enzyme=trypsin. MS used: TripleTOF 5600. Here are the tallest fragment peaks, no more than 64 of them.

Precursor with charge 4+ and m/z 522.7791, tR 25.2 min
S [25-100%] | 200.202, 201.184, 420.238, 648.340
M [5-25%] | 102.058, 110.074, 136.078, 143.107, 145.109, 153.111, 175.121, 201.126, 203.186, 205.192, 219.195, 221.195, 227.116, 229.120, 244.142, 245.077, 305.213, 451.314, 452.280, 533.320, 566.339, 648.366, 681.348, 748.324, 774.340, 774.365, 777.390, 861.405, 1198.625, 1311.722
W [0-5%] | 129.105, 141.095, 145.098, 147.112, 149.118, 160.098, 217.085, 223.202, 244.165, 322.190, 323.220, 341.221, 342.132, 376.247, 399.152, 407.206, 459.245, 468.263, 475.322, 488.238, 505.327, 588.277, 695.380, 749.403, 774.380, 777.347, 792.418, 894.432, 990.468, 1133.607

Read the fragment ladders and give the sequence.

The precursor has m/z 522.7791 and charge 4+, which gives a neutral mass of 2087.087 Da.

y-ion ladder, read starting at the C-terminus, from H2O plus a proton (19.018):
y1 451.314: +432.296 = K(+304.21)
y2 566.339: +115.025 = D
y3 695.380: +129.041 = E
y? 1198.625: +503.245 = a gap, left open
y? 1311.722: +113.097 = L/I
End of the y ladder to MH+: 776.37 = a gap, left open

b series, N-terminal residue first, counted from a proton (1.007):
b1 420.238: +419.231 = D with the terminal +304.21
b2 533.320: +113.082 = L/I
b3 648.340: +115.020 = D
b4 777.390: +129.050 = E
b? 1133.607: +356.217 = a gap, left open

Given the precursor mass, the b ion at 1133.607 and the y ion at 1198.625 break bonds that are 243.13 apart: possibly R + S (order not shown)
Given the precursor mass, the b ion at 1133.607 and the y ion at 695.380 break bonds that are 260.11 apart: possibly L/I + M(+15.99), or P + Y (order not shown)

Together the steps give [iTRAQ8plex]-DLDEL<gap 243.13><gap 260.11>EDK[iTRAQ8plex], with each open stretch written as its mass. I and L are not distinguished.

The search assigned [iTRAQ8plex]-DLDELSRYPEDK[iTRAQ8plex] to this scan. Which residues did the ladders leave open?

243.13: SR, 243.133 by calculation
260.11: YP, 260.116 by calculation
Calculated mass 2087.100 Da; observed 2087.087 Da.

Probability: 0.99
Assigned peaks: imm Y 136.078 | internal DE 245.077 | cleaved tag 305.213 | b1 420.238 | y1 451.314 | a2 505.327 | b2 533.320 | y2 566.339 | b3 648.340 | y3 695.380 | b4 777.390 | b7 1133.607 | y7 1198.625 | y8 1311.722